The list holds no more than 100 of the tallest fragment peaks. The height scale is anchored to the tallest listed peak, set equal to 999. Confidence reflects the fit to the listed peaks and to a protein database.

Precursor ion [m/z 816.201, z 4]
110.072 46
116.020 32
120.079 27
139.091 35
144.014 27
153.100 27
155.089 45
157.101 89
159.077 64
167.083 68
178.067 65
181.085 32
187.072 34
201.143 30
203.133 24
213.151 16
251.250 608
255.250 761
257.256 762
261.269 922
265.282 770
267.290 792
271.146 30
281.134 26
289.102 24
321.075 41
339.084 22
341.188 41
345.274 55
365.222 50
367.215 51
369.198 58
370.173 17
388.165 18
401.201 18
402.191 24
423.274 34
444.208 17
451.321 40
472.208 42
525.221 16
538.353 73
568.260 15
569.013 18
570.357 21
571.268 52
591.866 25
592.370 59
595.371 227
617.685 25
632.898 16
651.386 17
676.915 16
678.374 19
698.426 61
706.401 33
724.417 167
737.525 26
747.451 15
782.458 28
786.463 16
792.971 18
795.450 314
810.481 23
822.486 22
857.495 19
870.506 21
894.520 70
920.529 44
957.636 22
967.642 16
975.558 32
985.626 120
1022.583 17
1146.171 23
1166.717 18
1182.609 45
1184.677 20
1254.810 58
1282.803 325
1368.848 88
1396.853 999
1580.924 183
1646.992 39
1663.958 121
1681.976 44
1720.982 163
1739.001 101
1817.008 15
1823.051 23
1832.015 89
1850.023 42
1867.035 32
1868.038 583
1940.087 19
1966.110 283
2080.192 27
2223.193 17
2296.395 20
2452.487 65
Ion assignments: y1 (451.321); y2 (538.353); y3 (595.371); y4 (724.417); y5 (795.450); y6 (894.520); y7 (1022.583); y8 (1182.609); b1 (737.525); b3 (985.626); b5^2 (592.370); b6 (1282.803); b7 (1396.853); b8^2 (747.451); b9 (1580.924); b10 (1681.976); b11 (1739.001); b12 (1868.038); b14 (2080.192); y4-H2O (706.401); b5-NH3 (1166.717); b6-H2O^2 (632.898); b9-NH3^2 (782.458); b10-H2O (1663.958); b11-H2O (1720.982); b12-H2O (1850.023); b13-NH3^2 (975.558); b15-NH3 (2223.193); a3 (957.636); a6 (1254.810); a7 (1368.848); int(C(cam)QV) (388.165); int(PSTGEV) (571.268); F immonium (120.079)
Leading candidate: (tmtpro)-K(tmtpro)TFPTVNPSTGEVIC(cam)QVAEGSK(tmtpro) [near certain, 99%]
Mods: a TMTpro tag on the N-terminus, a TMTpro tag on K1, carbamidomethylation on C15 and a TMTpro tag on K22; Theoretical neutral mass: 3260.7896 Da; Share of listed intensity explained: 38%; Order not shown by the fragments: T2-F3, P4-T5, V13-I14

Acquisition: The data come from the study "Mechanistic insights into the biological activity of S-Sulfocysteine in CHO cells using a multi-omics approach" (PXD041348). The sample was sourced from Cricetulus griseus. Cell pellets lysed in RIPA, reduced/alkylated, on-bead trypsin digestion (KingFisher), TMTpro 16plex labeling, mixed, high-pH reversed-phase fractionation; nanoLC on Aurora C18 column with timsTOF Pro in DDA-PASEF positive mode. Conditions of this sample: run type: fraction series; strain: CHO-K1 GS; material: cells; extract: tryptic peptides, high pH reversed-phase fraction; fraction: fraction 4. Digested with trypsin. What were the spectra measured on? timsTOF Pro.